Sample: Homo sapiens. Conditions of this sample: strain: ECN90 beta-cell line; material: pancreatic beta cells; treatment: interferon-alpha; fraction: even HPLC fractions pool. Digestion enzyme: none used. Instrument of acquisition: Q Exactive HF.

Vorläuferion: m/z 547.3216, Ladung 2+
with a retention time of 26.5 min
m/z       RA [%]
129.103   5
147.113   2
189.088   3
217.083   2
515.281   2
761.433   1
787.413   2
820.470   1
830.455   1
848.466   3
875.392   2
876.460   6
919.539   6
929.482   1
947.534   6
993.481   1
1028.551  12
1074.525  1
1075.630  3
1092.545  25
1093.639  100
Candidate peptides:
  RLKEAYSVK	0.90
PTMs: none | Calculated monoisotopic mass: 1092.6291 Da | Share of listed intensity explained: 67% | Cleavages seen: 3 of 8 | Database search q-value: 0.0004 | Protein's organism: Homo sapiens | Measured neutral mass: 1092.629 Da | Residues the ladder does not order: R1-Y6
Annotation: 129.10 [y1-H2O] | 147.11 [y1] | 761.43 [b6] | 820.47 [a7] | 830.46 [b7-H2O] | 848.47 [b7] | 919.54 [y8-H2O] | 947.53 [b8] | 1093.64 [parent]